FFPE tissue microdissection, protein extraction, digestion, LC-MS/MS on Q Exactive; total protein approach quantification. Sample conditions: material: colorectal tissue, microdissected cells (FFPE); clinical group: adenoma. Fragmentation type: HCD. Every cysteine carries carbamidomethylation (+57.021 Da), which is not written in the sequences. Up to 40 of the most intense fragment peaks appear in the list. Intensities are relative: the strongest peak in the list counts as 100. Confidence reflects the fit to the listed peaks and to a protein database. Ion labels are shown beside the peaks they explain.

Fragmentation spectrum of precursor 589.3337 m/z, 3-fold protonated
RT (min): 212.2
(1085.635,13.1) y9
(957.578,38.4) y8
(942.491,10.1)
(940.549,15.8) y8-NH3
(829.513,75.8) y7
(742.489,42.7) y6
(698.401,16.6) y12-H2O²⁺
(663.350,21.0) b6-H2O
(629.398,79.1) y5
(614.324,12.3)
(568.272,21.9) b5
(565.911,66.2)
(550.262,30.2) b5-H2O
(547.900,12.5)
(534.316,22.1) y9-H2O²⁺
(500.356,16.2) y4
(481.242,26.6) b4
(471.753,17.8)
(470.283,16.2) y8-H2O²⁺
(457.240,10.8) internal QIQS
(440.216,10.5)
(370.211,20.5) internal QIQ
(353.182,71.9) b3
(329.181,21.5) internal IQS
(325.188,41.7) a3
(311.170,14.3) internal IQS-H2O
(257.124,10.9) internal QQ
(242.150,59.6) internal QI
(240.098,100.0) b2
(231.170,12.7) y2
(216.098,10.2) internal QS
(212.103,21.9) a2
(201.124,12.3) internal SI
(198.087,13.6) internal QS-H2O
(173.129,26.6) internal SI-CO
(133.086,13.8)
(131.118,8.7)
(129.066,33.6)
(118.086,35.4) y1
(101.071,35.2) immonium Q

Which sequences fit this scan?
(-17.03)-QQIQSIQQSIERLLV [0.99]

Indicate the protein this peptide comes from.
NHP2-like protein 1 (SNU13, P55769), residues 114 to 128.

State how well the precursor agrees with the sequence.
m/z calculated: 589.3317. Resulting error: +3.3 ppm.